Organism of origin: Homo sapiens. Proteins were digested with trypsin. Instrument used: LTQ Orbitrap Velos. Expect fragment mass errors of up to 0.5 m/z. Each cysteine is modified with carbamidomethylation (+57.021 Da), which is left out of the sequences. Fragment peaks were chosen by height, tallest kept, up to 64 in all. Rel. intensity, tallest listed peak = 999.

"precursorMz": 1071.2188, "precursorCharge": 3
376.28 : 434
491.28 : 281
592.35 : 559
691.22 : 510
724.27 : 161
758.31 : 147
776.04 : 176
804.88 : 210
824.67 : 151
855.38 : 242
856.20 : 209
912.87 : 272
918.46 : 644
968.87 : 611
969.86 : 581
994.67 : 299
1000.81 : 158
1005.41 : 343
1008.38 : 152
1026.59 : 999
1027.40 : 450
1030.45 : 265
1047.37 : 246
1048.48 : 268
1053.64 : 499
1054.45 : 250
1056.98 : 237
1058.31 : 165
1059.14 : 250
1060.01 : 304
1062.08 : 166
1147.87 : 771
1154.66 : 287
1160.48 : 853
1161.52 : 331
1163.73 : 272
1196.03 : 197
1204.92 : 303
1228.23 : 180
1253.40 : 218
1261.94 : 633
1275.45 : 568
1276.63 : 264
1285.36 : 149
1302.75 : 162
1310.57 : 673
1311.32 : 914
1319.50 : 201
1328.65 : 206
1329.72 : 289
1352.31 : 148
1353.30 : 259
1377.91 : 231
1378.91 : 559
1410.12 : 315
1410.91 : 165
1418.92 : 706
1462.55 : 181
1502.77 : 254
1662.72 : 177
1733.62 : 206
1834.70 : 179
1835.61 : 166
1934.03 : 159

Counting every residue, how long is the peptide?
Its length is 29 residues.

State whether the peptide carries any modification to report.
Modifications to report: none.

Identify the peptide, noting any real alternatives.
TLNKVAMKHPSAVTACNLDLENLVTDSNR
Certainty: high, 99%
Other possibilities: none

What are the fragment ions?
b19++ 1026.59; y10 1160.48; b21++ 1147.87; b26++ 1418.92; b24++ 1310.57; y8 918.46; b18++ 968.87; y11 1275.45; y5 592.35; y6 691.22; y3 376.28; y10 iso1 1161.52; b22++ 1204.92; y21-H2O++ 1154.66; y4 491.28; y21++ 1163.73; b17++ 912.87; y9-NH3 1030.45; y11 iso1 1276.63; y13 1502.77; y9 1047.37; b16++ 855.38; b13 or y25++ 1377.91; y24++ 1328.65; y15 1733.62; b22-NH3++ or b22-H2O++ 1196.03; b27++ 1462.55; y16 1834.70; y14 1662.72; y16 iso1 1835.61; y17 1934.03; b25-H2O++ 1352.31; b7 758.31

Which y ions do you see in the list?
y3, y4, y5, y6, y8, y9, y10, y11, y13, y14, y15, y16, y17, y21 and y24.

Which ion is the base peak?
m/z 1026.59 corresponds to b19++, i.e. the first 19 residues (TLNKVAMKHPSAVTACNLD), charge 2+.

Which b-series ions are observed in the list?
b7, b16, b17, b18, b19, b21, b22, b24, b26 and b27.

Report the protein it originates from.
Coatomer subunit gamma-1 (COPG1, Q9Y678), residues 310 to 338.